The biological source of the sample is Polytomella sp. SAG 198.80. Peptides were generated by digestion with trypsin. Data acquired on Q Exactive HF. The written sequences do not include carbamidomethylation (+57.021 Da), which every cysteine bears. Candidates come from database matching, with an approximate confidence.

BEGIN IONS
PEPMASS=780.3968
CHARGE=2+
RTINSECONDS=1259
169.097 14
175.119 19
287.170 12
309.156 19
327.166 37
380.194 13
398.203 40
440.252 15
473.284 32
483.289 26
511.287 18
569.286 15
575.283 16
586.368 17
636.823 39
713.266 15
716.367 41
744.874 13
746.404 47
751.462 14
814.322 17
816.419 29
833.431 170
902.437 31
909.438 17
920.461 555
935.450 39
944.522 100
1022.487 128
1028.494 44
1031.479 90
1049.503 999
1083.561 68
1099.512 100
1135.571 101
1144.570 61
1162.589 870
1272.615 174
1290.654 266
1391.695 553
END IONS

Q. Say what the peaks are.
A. [(169.10, "b2+"), (175.12, "y1+"), (309.16, "internal PTQ-H2O"), (327.17, "internal PTQ"), (380.19, "b4-H2O+"), (398.20, "b4+"), (440.25, "internal PTQL"), (473.28, "y4+"), (511.29, "b5+"), (586.37, "y5+"), (636.82, "y11-H2O++"), (744.87, "y13++"), (746.40, "y6+"), (833.43, "y7+"), (920.46, "y8+"), (1049.50, "y9+"), (1144.57, "y10-H2O+"), (1162.59, "y10+"), (1290.65, "y11+"), (1391.70, "y12+")]

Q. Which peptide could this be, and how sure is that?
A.
  APTQLESSCINAIR [99%]

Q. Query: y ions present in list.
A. y1, y4, y5, y6, y7, y8, y9, y10, y11, y12 and y13.